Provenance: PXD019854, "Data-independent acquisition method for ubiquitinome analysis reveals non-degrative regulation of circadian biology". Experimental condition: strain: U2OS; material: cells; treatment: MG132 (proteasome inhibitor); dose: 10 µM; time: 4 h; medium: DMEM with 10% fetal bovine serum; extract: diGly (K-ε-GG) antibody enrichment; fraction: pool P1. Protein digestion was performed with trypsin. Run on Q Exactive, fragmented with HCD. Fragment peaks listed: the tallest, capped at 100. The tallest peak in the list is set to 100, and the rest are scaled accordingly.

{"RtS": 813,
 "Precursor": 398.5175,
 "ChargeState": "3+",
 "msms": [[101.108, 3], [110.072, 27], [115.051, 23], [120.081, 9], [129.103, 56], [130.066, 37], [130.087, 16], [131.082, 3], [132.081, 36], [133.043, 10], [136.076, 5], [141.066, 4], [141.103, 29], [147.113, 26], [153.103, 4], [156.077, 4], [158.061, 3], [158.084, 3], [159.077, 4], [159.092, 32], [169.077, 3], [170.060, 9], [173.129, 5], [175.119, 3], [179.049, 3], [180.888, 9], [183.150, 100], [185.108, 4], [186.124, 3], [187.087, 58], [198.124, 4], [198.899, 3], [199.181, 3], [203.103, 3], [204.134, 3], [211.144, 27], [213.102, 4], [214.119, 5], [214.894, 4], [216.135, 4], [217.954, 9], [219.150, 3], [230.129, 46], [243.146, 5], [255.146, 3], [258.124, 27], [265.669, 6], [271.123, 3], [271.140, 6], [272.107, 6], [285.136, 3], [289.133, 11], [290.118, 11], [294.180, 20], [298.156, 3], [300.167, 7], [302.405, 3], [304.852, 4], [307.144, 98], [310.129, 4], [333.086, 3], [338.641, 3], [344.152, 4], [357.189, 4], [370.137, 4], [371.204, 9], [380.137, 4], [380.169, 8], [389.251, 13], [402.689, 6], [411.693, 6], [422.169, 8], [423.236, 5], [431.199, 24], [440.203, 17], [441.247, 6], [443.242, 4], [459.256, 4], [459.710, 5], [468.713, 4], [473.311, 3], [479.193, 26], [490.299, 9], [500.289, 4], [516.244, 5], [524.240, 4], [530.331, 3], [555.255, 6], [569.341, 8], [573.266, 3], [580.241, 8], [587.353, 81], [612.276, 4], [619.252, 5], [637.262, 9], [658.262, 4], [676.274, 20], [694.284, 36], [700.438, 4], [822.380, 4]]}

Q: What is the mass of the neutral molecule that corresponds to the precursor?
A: The calculation (m/z − 1.00728) × 3 returns 1192.531 Da.

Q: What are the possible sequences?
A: AWK[GG]GGTGDC[Carbamidomethyl]K
Confidence in the match: 99%

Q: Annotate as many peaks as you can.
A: 307.144 y2; 129.103 y1-H2O; 230.129 a2; 694.284 y7; 159.092 imm W; 258.124 b2; 479.193 y4; 147.113 y1; 676.274 y7-H2O; 130.087 y1-NH3; 289.133 y2-H2O; 290.118 y2-NH3; 133.043 imm C(cam); 637.262 y6; 422.169 y3; 580.241 y5; 459.710 y8-H2O++; 619.252 y6-H2O; 468.713 y8++; 357.189 internal K[GG]GG; 310.129 y6-H2O++; 333.086 internal GDC[Carbamidomethyl]; 338.641 y7-H2O++; 101.108 imm K

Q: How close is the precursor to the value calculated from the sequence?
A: Compared with the calculated m/z (398.5171), the error amounts to +1.0 ppm.

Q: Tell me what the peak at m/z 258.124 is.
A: The ion at m/z 258.124 is b2, corresponding to the first 2 residues (AW), charge 1+.